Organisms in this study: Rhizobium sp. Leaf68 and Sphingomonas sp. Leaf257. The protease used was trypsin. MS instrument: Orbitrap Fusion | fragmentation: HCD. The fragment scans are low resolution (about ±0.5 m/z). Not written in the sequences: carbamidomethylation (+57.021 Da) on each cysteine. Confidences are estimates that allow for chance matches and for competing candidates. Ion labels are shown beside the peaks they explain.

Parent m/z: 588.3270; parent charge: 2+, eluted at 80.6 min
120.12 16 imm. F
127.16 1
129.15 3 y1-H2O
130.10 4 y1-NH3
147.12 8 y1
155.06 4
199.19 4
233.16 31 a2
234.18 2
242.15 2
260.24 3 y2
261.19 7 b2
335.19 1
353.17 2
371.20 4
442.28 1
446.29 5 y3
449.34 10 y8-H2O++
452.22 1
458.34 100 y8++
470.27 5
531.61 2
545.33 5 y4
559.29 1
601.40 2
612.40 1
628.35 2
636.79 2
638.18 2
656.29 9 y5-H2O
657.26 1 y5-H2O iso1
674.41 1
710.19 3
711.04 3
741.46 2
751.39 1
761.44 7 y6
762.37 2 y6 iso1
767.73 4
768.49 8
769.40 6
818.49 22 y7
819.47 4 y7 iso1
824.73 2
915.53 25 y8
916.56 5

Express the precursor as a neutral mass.
The m/z less the proton mass (1.00728), all multiplied by 2, is 1174.639 Da.

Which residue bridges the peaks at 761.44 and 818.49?
Difference 57.05, in line with glycine (G) (residue mass 57.02).

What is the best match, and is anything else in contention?
LFPGSEVWIK
Estimated confidence: 99%
Could also be: -

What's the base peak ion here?
What appears at m/z 458.34 is y8++, namely the last 8 residues (PGSEVWIK), charge 2+.

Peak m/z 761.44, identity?
At m/z 761.44 the ion is y6, which denotes the last 6 residues (SEVWIK), charge 1+.

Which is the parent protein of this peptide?
Cysteine synthase (NS258_07895, A0A147J9D9, Sphingomonas sanguinis), residues 21 to 30; the same sequence is also encoded elsewhere (other genes: 2).

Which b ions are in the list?
b2.